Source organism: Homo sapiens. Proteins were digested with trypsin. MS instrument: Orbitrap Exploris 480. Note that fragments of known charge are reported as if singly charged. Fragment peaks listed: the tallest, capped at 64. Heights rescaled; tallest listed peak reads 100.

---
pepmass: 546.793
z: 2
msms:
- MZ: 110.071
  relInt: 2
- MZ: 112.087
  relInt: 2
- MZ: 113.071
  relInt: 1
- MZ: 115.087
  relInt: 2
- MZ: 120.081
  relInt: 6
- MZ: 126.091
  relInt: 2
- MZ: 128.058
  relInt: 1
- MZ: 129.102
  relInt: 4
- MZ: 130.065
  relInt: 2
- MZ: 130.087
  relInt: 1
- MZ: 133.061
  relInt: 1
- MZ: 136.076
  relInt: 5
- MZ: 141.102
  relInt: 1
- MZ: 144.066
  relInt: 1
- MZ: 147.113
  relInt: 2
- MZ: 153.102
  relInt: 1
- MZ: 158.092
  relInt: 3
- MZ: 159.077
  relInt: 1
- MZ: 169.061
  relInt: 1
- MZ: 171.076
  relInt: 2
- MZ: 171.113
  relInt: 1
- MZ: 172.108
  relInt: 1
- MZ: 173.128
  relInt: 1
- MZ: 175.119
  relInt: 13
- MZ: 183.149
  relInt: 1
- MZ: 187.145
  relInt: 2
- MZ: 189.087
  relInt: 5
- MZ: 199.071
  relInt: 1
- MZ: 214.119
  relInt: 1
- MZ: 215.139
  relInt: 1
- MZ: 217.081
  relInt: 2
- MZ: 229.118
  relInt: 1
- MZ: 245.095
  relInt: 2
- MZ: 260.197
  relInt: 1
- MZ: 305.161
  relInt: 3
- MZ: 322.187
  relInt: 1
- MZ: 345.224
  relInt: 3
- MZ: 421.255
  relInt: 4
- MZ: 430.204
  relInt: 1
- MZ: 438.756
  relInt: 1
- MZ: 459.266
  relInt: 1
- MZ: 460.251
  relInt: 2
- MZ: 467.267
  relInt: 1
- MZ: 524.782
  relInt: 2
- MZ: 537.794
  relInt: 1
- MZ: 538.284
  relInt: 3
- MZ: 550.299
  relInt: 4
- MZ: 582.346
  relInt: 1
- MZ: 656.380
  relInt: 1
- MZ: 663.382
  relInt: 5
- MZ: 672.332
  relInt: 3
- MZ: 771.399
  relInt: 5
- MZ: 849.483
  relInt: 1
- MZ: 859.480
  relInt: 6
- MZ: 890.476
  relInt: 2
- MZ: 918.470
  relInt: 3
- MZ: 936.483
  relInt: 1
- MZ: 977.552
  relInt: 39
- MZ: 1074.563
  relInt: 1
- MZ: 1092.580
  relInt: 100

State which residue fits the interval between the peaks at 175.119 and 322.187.
Spacing 147.068 -> phenylalanine (F), residue mass 147.068.

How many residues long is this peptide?
9 residues in total.

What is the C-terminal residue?
Arginine, i.e. R.

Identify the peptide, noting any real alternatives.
{"DTGRIEVFR": "very high"}

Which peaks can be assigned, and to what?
[(175.119, "y1 +R"), (322.187, "y2 +F"), (421.255, "y3 +V"), (550.299, "y4 +E"), (663.382, "y5 +I"), (438.756, "y7++ +GR"), (977.552, "y8 +T"), (217.081, "b2 +DT"), (430.204, "b4 +GR"), (672.332, "b6 +IE"), (771.399, "b7 +V"), (918.470, "b8 +F"), (158.092, "y1-NH3"), (305.161, "y2-NH3"), (859.480, "y7-NH3"), (199.071, "b2-H2O"), (189.087, "a2"), (890.476, "a8"), (538.284, "parent-NH3++"), (1092.580, "parent"), (112.087, "Imm-R-NH3"), (120.081, "Imm-F")]

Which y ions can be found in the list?
y1, y2, y3, y4, y5, y7 and y8.

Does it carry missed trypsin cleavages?
Missed cleavage count: 1; located after R4.

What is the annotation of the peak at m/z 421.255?
m/z: 421.255 | Ion: y3 | Description: the last 3 residues (VFR), charge 1+

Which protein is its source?
Pyruvate carboxylase, mitochondrial (PC, P11498), residues 390 to 398.